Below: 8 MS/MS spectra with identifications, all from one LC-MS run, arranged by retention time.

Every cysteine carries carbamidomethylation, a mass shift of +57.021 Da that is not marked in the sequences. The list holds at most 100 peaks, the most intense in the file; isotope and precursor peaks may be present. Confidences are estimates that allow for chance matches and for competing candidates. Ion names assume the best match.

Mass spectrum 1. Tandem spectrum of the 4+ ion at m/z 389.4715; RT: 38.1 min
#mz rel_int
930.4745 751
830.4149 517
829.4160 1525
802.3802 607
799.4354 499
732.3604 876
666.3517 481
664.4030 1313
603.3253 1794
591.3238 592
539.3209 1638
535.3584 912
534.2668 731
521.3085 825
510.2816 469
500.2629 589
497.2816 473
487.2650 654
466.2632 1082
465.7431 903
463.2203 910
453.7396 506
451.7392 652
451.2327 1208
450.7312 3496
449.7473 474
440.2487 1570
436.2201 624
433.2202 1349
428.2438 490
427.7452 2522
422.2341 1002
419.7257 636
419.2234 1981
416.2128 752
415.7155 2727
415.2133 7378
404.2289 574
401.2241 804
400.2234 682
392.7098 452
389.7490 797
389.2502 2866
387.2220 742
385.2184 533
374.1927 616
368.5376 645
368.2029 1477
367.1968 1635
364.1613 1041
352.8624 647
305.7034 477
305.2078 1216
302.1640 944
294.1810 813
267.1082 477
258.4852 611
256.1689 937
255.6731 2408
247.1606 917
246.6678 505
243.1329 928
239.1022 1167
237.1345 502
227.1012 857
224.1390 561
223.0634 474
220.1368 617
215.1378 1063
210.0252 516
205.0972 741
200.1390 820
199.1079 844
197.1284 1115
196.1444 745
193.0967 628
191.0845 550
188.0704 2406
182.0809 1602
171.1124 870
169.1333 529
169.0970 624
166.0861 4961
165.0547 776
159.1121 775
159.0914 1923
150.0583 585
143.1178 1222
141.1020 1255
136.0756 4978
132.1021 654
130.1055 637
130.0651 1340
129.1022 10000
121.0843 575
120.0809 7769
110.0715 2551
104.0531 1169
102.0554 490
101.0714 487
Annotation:
m/z 182.0809: y1+ +Y
m/z 239.1022: y2+ +G
m/z 367.1968: y3+ +K
m/z 466.2632: y4+ +V
m/z 603.3253: y5+ +H
m/z 302.1640: y5++
m/z 732.3604: y6+ +E
m/z 829.4160: y7+ +P
m/z 415.2133: y7++
m/z 450.7312: y8++ +A
m/z 500.2629: y9++ +V
m/z 224.1390: b2-H2O+
m/z 440.2487: b4-NH3+
m/z 220.1368: b4-H2O++
m/z 539.3209: b5-NH3+
m/z 101.0714: a1+
m/z 385.2184: precursor-NH3++++
m/z 364.1613: internal PEH
m/z 591.3238: internal PEHVK
m/z 102.0554: imm E
m/z 110.0715: imm H
m/z 136.0756: imm Y
m/z 415.7155: y7++ isotope
m/z 416.2128: y7++ 2nd isotope
m/z 451.2327: y8++ isotope
m/z 830.4149: y7+ isotope
First choice: QIKSVVAPEHVKGY (confidence 0.99)

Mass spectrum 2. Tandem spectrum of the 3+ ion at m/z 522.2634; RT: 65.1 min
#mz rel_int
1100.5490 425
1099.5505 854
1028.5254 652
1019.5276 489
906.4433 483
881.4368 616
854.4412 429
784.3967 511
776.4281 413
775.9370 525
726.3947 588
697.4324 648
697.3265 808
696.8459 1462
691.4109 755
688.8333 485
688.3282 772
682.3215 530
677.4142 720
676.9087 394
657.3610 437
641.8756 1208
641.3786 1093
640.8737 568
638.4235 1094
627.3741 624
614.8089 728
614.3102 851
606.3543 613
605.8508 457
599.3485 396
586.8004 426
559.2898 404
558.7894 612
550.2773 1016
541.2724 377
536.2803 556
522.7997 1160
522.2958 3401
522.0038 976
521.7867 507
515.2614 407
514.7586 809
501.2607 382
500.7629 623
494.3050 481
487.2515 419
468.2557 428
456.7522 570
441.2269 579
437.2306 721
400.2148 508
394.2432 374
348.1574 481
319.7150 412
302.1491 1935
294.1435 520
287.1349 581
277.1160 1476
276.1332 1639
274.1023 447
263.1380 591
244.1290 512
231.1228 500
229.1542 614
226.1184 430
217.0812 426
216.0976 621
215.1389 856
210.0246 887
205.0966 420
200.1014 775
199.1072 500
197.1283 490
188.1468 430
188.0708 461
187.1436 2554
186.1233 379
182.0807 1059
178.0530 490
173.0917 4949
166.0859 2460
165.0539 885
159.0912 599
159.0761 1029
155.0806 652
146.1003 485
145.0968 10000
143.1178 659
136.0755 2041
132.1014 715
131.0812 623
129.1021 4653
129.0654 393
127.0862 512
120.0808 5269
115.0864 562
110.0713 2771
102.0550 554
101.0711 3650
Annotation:
m/z 166.0859: y1+ +F
m/z 294.1435: y2+ +Q
m/z 906.4433: y7+
m/z 1019.5276: y8+ +L
m/z 696.8459: y12++
m/z 173.0917: b2+ +TA
m/z 244.1290: b3+ +A
m/z 276.1332: y2-H2O+
m/z 277.1160: y2-NH3+
m/z 348.1574: y3-NH3+
m/z 688.3282: y12-NH3++
m/z 155.0806: b2-H2O+
m/z 226.1184: b3-H2O+
m/z 145.0968: a2+
m/z 101.0711: imm Q
m/z 102.0550: imm E
m/z 110.0713: imm H
m/z 120.0808: imm F
m/z 146.1003: a2+ isotope
m/z 688.8333: y12-NH3++ isotope
First choice: TAASSQLKEHFAQF (confidence 0.99)

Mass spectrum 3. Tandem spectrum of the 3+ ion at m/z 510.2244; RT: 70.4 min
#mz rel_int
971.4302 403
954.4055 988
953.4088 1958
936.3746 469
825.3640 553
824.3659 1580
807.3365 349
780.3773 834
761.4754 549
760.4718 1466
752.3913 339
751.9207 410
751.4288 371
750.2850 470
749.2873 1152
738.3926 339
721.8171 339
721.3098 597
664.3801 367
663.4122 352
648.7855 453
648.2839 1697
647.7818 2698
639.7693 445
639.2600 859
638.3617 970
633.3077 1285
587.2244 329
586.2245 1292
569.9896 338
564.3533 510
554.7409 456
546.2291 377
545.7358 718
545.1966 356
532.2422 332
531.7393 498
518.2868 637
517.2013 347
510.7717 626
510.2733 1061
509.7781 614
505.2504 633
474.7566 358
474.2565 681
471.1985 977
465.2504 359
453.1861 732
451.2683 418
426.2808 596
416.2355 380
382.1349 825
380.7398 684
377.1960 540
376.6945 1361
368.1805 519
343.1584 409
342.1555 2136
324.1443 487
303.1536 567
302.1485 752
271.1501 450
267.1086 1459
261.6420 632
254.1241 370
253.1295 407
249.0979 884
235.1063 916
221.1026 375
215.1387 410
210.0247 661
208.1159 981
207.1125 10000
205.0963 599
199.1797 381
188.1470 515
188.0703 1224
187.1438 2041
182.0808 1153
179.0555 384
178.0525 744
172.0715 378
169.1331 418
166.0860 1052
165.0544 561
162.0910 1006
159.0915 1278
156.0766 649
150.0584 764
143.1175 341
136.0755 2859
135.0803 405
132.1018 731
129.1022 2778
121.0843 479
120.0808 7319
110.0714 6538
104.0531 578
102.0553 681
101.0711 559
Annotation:
m/z 205.0963: y1+ +W
m/z 342.1555: y2+ +H
m/z 471.1985: y3+ +E
m/z 586.2245: y4+ +D
m/z 749.2873: y5+ +Y
m/z 647.7818: y9++
m/z 721.3098: y10++ +F
m/z 235.1063: b2+ +SF
m/z 505.2504: b4+ +NR
m/z 253.1295: b4++
m/z 633.3077: b5+ +Q
m/z 780.3773: b6+ +F
m/z 324.1443: y2-H2O+
m/z 453.1861: y3-H2O+
m/z 207.1125: a2+
m/z 249.0979: internal EH-H2O
m/z 267.1086: internal EH
m/z 271.1501: internal NR
m/z 382.1349: internal DEH
m/z 545.1966: internal YDEH
m/z 101.0711: imm Q
m/z 102.0553: imm E
m/z 110.0714: imm H
m/z 120.0808: imm F
m/z 136.0755: imm Y
m/z 159.0915: imm W
m/z 121.0843: imm F isotope
m/z 208.1159: a2+ isotope
m/z 343.1584: y2+ isotope
m/z 587.2244: y4+ isotope
m/z 648.2839: y9++ isotope
m/z 648.7855: y9++ 2nd isotope
m/z 721.8171: y10++ isotope
m/z 750.2850: y5+ isotope
First choice: SFNRQFYDEHW (confidence 0.99)

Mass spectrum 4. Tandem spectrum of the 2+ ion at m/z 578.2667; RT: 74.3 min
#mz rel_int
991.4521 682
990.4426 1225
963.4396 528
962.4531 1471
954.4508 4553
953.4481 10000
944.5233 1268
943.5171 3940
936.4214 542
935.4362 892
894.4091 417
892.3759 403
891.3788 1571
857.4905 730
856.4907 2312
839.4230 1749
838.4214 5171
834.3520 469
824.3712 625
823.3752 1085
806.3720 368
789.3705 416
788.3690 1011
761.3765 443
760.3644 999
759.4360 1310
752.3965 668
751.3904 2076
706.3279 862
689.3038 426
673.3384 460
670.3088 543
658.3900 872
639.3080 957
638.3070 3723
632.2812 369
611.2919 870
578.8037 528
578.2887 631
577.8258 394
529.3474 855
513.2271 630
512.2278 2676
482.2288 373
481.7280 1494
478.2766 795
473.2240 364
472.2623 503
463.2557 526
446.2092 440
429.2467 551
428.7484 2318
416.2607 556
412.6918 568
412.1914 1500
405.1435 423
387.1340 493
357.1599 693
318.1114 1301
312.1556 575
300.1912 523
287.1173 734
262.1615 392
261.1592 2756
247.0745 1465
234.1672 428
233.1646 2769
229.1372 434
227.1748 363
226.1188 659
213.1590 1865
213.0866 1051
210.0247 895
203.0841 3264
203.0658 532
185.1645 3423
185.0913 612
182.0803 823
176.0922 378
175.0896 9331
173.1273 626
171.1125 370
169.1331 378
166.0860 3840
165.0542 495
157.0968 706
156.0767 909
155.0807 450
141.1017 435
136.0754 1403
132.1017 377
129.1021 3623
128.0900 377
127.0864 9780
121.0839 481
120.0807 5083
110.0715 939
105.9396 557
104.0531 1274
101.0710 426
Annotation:
m/z 166.0860: y1+ +F
m/z 478.2766: y4+ +RGV
m/z 638.3070: y5+ +C
m/z 751.3904: y6+ +L
m/z 838.4214: y7+ +S
m/z 953.4481: y8+ +D
m/z 203.0841: b2+ +AM
m/z 318.1114: b3+ +D
m/z 405.1435: b4+ +S
m/z 834.3520: b7+ +LCR
m/z 891.3788: b8+ +G
m/z 990.4426: b9+ +V
m/z 935.4362: y8-H2O+
m/z 936.4214: y8-NH3+
m/z 387.1340: b4-H2O+
m/z 175.0896: a2+
m/z 962.4531: a9+
m/z 129.1021: internal GV-CO
m/z 157.0968: internal GV
m/z 203.0658: internal DS
m/z 247.0745: internal MD
m/z 473.2240: internal CRGV
m/z 104.0531: imm M
m/z 120.0807: imm F
m/z 121.0839: imm F isotope
m/z 176.0922: a2+ isotope
m/z 639.3080: y5+ isotope
m/z 752.3965: y6+ isotope
m/z 839.4230: y7+ isotope
m/z 892.3759: b8+ isotope
m/z 954.4508: y8+ isotope
m/z 991.4521: b9+ isotope
First choice: AMDSLCRGVF (confidence 0.99)

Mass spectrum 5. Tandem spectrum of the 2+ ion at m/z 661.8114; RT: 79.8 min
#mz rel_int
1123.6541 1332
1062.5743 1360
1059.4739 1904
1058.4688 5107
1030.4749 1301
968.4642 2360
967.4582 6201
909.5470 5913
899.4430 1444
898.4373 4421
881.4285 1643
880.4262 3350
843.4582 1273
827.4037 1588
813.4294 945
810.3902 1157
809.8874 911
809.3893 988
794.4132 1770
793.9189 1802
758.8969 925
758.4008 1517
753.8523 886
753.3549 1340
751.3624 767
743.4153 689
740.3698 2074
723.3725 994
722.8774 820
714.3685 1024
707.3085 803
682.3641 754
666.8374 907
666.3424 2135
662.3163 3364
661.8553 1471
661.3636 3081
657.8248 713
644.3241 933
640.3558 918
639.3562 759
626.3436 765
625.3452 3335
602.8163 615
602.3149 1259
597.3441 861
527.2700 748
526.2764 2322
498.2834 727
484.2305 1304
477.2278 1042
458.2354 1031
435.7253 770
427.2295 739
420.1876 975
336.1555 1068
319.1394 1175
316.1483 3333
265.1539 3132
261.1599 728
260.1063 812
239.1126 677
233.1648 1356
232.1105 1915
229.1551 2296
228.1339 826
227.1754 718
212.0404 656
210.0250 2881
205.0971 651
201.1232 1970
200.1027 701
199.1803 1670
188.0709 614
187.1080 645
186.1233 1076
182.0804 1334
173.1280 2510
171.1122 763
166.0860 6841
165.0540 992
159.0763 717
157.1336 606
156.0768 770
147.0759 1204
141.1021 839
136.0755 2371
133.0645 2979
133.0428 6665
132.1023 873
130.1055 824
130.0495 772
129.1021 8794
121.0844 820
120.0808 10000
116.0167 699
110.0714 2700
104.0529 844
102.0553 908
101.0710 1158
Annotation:
m/z 166.0860: y1+ +F
m/z 265.1539: y2+ +V
m/z 261.1599: b2+ +FL
m/z 526.2764: b4+ +QH
m/z 625.3452: b5+ +V
m/z 740.3698: b6+ +D
m/z 827.4037: b7+ +S
m/z 898.4373: b8+ +A
m/z 1058.4688: b9+ +C
m/z 809.3893: b7-H2O+
m/z 880.4262: b8-H2O+
m/z 233.1648: a2+
m/z 498.2834: a4+
m/z 1030.4749: a9+
m/z 101.0710: imm Q
m/z 110.0714: imm H
m/z 120.0808: imm F
m/z 133.0428: imm C(cam)
m/z 121.0844: imm F isotope
m/z 626.3436: b5+ isotope
m/z 881.4285: b8-H2O+ isotope
m/z 899.4430: b8+ isotope
m/z 1059.4739: b9+ isotope
First choice: FLQHVDSACVF (confidence 0.99)

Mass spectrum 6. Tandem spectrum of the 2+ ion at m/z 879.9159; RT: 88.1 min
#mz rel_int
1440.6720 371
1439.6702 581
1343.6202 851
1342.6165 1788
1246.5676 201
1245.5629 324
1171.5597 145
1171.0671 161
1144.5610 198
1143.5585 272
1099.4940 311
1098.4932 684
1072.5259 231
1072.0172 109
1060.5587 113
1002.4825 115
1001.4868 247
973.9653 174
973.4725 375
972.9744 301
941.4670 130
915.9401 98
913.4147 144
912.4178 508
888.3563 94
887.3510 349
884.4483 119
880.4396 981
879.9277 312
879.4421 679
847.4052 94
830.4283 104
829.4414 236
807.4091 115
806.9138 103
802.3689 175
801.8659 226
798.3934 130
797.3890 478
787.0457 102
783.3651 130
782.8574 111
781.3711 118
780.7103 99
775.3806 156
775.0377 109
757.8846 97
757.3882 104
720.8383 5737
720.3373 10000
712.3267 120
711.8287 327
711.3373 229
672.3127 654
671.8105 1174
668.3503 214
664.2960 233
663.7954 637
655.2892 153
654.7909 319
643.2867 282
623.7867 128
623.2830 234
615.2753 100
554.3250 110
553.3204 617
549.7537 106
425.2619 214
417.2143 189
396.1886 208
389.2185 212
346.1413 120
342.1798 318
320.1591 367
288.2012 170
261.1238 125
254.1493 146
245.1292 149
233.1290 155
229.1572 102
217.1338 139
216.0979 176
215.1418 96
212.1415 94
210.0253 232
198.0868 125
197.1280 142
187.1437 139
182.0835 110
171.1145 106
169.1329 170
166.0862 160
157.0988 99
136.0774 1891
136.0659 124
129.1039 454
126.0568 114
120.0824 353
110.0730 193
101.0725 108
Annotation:
m/z 288.2012: y2+ +RL
m/z 425.2619: y3+ +H
m/z 553.3204: y4+ +Q
m/z 668.3503: y5+ +D
m/z 797.3890: y6+ +E
m/z 912.4178: y7+ +D
m/z 1098.4932: y8+ +W
m/z 549.7537: y8++
m/z 1245.5629: y9+ +F
m/z 623.2830: y9++
m/z 1342.6165: y10+ +P
m/z 671.8105: y10++
m/z 1439.6702: y11+ +P
m/z 720.3373: y11++
m/z 801.8659: y12++ +Y
m/z 157.0988: b2+ +VG
m/z 320.1591: b3+ +Y
m/z 417.2143: b4+ +P
m/z 847.4052: b7+ +PFW
m/z 711.3373: y11-H2O++
m/z 711.8287: y11-NH3++
m/z 129.1039: a2+
m/z 389.2185: a4+
m/z 217.1338: internal PF-CO
m/z 233.1290: internal YP-CO
m/z 245.1292: internal PF
m/z 261.1238: internal YP
m/z 342.1798: internal PPF
m/z 643.2867: internal PPFWD
m/z 110.0730: imm H
m/z 120.0824: imm F
m/z 136.0774: imm Y
m/z 554.3250: y4+ isotope
m/z 623.7867: y9++ isotope
m/z 672.3127: y10++ isotope
m/z 712.3267: y11-NH3++ isotope
m/z 720.8383: y11++ isotope
m/z 798.3934: y6+ isotope
m/z 802.3689: y12++ isotope
m/z 913.4147: y7+ isotope
m/z 1099.4940: y8+ isotope
m/z 1246.5676: y9+ isotope
m/z 1343.6202: y10+ isotope
m/z 1440.6720: y11+ isotope
First choice: VGYPPFWDEDQHRL (confidence 0.99)

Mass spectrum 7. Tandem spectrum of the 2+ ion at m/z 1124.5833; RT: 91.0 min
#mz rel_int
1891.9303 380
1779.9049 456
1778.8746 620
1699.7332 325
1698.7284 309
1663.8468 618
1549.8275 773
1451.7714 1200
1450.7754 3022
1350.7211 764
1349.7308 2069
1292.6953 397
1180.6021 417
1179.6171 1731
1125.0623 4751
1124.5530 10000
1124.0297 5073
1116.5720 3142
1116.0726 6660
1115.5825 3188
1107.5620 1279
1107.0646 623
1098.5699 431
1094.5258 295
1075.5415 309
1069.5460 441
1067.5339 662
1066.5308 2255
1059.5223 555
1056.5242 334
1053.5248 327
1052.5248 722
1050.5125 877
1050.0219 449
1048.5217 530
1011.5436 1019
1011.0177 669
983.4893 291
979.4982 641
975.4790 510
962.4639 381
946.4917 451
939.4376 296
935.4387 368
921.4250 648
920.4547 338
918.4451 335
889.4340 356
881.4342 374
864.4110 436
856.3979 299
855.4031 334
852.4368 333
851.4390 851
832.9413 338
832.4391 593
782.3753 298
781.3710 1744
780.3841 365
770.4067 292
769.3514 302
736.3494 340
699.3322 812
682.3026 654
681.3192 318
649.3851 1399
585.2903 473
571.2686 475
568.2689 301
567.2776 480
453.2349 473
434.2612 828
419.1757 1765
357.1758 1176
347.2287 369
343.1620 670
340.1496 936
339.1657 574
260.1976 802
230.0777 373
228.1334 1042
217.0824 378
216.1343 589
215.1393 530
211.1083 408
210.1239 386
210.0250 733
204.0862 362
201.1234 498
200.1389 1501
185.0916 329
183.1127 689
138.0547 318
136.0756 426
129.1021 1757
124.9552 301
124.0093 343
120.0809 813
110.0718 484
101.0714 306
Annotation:
m/z 260.1976: y2+ +KL
m/z 347.2287: y3+ +S
m/z 434.2612: y4+ +S
m/z 649.3851: y6+ +SK
m/z 851.4390: y8+ +SD
m/z 979.4982: y9+ +Q
m/z 1066.5308: y10+ +S
m/z 1179.6171: y11+ +L
m/z 1292.6953: y12+ +L
m/z 1349.7308: y13+ +G
m/z 1450.7754: y14+ +T
m/z 1549.8275: y15+ +V
m/z 1663.8468: y16+ +N
m/z 832.4391: y16++
m/z 1778.8746: y17+ +D
m/z 946.4917: y18++ +L
m/z 1011.0177: y19++ +E
m/z 228.1334: b2+ +QV
m/z 357.1758: b3+ +E
m/z 585.2903: b5+ +LD
m/z 699.3322: b6+ +N
m/z 1069.5460: b10+
m/z 962.4639: y9-NH3+
m/z 1048.5217: y10-H2O+
m/z 210.1239: b2-H2O+
m/z 211.1083: b2-NH3+
m/z 339.1657: b3-H2O+
m/z 340.1496: b3-NH3+
m/z 453.2349: b4-NH3+
m/z 567.2776: b5-H2O+
m/z 568.2689: b5-NH3+
m/z 681.3192: b6-H2O+
m/z 682.3026: b6-NH3+
m/z 780.3841: b7-H2O+
m/z 781.3710: b7-NH3+
m/z 881.4342: b8-H2O+
m/z 939.4376: b9-NH3+
m/z 1052.5248: b10-NH3+
m/z 1050.0219: b20-H2O++
m/z 1050.5125: b20-NH3++
m/z 101.0714: a1+
m/z 200.1389: a2+
m/z 1115.5825: precursor-H2O++
m/z 1116.0726: precursor-NH3++
m/z 183.1127: internal VT-H2O
m/z 201.1234: internal VT
m/z 216.1343: internal SK
m/z 230.0777: internal DN
m/z 343.1620: internal LDN
m/z 782.3753: b7-NH3+ isotope
m/z 832.9413: y16++ isotope
m/z 852.4368: y8+ isotope
m/z 1053.5248: b10-NH3+ isotope
m/z 1067.5339: y10+ isotope
m/z 1116.5720: precursor-NH3++ isotope
m/z 1451.7714: y14+ isotope
First choice: QVELDNVTGLLSQSDSKSSKL (confidence 0.99)

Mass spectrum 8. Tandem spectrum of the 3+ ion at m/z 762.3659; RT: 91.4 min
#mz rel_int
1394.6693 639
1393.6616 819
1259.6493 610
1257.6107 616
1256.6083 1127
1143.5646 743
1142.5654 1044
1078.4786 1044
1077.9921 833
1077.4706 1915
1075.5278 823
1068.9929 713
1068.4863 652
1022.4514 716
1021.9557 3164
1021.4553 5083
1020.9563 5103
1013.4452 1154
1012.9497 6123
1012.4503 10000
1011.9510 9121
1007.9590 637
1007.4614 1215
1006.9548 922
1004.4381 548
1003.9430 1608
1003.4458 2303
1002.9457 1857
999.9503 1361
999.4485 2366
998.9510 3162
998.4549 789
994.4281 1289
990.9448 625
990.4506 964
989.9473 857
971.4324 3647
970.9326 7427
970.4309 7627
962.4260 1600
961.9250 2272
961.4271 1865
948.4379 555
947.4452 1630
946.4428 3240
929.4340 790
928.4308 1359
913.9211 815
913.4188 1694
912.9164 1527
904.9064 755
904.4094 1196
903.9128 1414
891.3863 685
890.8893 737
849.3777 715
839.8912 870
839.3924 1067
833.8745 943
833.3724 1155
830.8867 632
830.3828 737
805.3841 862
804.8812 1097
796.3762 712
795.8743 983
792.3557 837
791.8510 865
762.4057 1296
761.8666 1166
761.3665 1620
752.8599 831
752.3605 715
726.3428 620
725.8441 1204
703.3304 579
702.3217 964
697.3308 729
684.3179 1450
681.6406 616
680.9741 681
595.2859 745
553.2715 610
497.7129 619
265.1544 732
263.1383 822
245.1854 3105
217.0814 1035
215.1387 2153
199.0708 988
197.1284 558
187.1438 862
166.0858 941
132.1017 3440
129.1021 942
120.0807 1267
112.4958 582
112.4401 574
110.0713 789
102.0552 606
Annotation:
m/z 132.1017: y1+ +L
m/z 245.1854: y2+ +L
m/z 702.3217: b6+
m/z 946.4428: b8+ +PF
m/z 1142.5654: b10+ +PV
m/z 1256.6083: b11+ +N
m/z 1393.6616: b12+ +H
m/z 697.3308: b12++
m/z 725.8441: b13++ +G
m/z 804.8812: b15++ +AS
m/z 912.9164: b17++ +SE
m/z 970.4309: b18++ +D
m/z 1020.9563: b19++ +T
m/z 553.2715: b5-H2O+
m/z 684.3179: b6-H2O+
m/z 928.4308: b8-H2O+
m/z 752.3605: b14-H2O++
m/z 752.8599: b14-NH3++
m/z 795.8743: b15-H2O++
m/z 839.3924: b16-H2O++
m/z 903.9128: b17-H2O++
m/z 961.4271: b18-H2O++
m/z 1011.9510: b19-H2O++
m/z 1068.4863: b20-H2O++
m/z 102.0552: a1+
m/z 215.1387: a2+
m/z 197.1284: internal PV
m/z 199.0708: internal SE-H2O
m/z 217.0814: internal SE
m/z 110.0713: imm H
m/z 120.0807: imm F
m/z 703.3304: b6+ isotope
m/z 726.3428: b13++ isotope
m/z 796.3762: b15-H2O++ isotope
m/z 805.3841: b15++ isotope
m/z 839.8912: b16-H2O++ isotope
m/z 904.4094: b17-H2O++ isotope
m/z 904.9064: b17-H2O++ 2nd isotope
m/z 913.4188: b17++ isotope
m/z 913.9211: b17++ 2nd isotope
m/z 929.4340: b8-H2O+ isotope
m/z 947.4452: b8+ isotope
m/z 961.9250: b18-H2O++ isotope
m/z 962.4260: b18-H2O++ 2nd isotope
m/z 970.9326: b18++ isotope
m/z 971.4324: b18++ 2nd isotope
m/z 1012.4503: b19-H2O++ isotope
m/z 1012.9497: b19-H2O++ 2nd isotope
m/z 1013.4452: b19-H2O++ 3rd isotope
m/z 1021.4553: b19++ isotope
m/z 1021.9557: b19++ 2nd isotope
m/z 1022.4514: b19++ 3rd isotope
m/z 1068.9929: b20-H2O++ isotope
m/z 1143.5646: b10+ isotope
m/z 1257.6107: b11+ isotope
m/z 1394.6693: b12+ isotope
First choice: ELDGRMPFPVNHGASSEDTLL (confidence 0.99)

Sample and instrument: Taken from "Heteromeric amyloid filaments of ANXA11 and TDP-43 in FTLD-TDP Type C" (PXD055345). Origin (species): Homo sapiens. Sarkosyl-insoluble filaments, HFIP disassembly, urea, reduction/alkylation, chymotrypsin digestion, STAGE-tip fractionation (5-60% MeCN), nanoLC C18, Q Exactive Plus, DDA top15. Recorded for this sample: material: prefrontal cortex, sarkosyl-insoluble filament extract; clinical group: FTLD-TDP type C; extract: sarkosyl-insoluble, chymotrypsin digest; fraction: 4. Protease for the digest: chymotrypsin. Instrument = Q Exactive Plus; fragmentation = HCD.